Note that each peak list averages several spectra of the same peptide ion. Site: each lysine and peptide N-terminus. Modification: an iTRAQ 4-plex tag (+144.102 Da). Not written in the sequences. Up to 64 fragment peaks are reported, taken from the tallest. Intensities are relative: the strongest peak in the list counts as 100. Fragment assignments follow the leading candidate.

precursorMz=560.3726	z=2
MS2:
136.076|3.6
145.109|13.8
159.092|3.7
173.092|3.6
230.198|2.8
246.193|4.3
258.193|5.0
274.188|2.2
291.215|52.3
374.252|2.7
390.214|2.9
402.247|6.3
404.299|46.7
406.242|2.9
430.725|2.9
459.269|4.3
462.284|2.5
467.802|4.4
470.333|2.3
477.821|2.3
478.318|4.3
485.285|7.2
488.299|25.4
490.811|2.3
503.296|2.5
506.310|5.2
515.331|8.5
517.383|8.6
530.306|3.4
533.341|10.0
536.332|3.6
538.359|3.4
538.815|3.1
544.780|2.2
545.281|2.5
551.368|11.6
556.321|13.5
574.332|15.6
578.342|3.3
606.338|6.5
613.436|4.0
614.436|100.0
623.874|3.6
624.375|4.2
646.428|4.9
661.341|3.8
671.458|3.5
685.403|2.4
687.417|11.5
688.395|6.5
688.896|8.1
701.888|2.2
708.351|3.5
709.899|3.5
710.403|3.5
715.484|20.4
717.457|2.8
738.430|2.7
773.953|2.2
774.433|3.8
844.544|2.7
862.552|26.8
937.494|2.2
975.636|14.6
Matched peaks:
145.11,tag ion
230.20,a1
258.19,b1
274.19,y1-NH3
291.22,y1
404.30,y2
478.32,a3
488.30,b3-H2O
506.31,b3
517.38,y3
551.37,p-H2O^2
614.44,y4
715.48,y5
844.54,y6-H2O
862.55,y6
Best hit: IFTPLLK (0.99)
Elemental formula: C50[13C]6H94N10[15N]2O11

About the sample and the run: Organism: Plasmodium falciparum. Precursors were fragmented using HCD.